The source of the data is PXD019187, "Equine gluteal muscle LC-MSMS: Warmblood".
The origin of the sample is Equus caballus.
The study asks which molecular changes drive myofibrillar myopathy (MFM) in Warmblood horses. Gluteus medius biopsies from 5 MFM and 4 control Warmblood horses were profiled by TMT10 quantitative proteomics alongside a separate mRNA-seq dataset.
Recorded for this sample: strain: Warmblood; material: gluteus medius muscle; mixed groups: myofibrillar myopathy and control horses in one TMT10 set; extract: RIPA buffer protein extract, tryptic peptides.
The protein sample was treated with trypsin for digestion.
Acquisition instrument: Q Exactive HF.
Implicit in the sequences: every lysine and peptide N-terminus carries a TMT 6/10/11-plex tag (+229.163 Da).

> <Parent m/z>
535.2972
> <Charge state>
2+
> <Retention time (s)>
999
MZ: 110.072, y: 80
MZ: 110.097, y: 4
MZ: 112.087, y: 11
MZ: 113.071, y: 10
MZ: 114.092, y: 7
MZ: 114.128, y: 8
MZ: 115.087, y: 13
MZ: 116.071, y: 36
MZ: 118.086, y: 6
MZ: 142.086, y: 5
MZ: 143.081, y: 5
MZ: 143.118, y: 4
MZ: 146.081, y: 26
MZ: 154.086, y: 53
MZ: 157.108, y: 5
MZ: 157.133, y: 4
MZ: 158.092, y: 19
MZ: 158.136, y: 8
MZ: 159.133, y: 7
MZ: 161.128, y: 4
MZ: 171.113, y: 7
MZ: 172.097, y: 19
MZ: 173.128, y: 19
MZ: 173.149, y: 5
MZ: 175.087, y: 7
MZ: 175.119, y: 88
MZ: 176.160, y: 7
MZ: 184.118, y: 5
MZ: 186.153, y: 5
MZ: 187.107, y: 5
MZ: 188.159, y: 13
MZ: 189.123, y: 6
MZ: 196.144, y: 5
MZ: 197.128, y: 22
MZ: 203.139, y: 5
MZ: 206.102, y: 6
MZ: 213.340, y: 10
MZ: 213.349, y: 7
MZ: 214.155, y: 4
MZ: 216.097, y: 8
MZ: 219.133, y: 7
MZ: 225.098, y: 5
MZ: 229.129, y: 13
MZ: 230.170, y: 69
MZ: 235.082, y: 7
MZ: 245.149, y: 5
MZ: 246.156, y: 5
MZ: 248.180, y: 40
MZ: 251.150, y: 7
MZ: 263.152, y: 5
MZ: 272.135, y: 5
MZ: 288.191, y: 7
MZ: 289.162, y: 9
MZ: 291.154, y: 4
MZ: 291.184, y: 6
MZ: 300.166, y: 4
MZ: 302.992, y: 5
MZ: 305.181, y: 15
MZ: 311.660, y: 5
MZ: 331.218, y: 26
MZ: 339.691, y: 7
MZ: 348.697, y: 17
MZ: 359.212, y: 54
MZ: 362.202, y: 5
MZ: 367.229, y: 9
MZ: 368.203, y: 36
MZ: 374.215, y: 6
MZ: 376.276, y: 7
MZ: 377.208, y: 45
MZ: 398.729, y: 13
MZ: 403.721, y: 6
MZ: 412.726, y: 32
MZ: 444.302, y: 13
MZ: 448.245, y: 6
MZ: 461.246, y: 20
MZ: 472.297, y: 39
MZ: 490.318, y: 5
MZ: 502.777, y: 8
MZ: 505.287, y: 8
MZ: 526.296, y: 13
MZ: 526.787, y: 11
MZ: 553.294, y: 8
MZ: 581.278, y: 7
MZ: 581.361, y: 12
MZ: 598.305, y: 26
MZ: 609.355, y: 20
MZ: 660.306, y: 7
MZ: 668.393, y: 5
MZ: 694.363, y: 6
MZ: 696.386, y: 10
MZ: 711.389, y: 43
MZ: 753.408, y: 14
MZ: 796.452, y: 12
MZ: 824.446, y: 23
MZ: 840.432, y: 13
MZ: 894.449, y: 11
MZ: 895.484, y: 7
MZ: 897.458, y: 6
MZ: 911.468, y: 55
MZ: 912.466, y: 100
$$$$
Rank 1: ELHSGAAR - almost certain, 99%
Calculated mass: 1068.5879 Da
Precursor error: -7.5 ppm
Explained intensity: 54%
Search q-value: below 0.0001
Taxon: Equus caballus
Measured neutral mass: 1068.580 Da
Ion assignments: immonium H (110.072), immonium R-NH3 (112.087), internal AA-CO (115.087), internal AA (143.081), y1-H2O (157.108), y1-NH3 (158.092), y1 (175.119), internal SGA (216.097), internal HS (225.098), y2-NH3 (229.129), whole tag (230.170), y2 (246.156), internal LH (251.150), y3-NH3 (300.166), a1 (331.218), b4-H2O++ (339.691), b4++ (348.697), b1 (359.212), b5-H2O++ (368.203), y4 (374.215), b5++ (377.208), b6-H2O++ (403.721), b6++ (412.726), a2 (444.302), b7++ (448.245), y5 (461.246), b2 (472.297), precursor-H2O++ (526.296), precursor-NH3++ (526.787), y6-NH3 (581.278), a3 (581.361), y6 (598.305), b3 (609.355), a4 (668.393), y7-NH3 (694.363), b4 (696.386), y7 (711.389), b5 (753.408), a6 (796.452), b6 (824.446), b7 (895.484)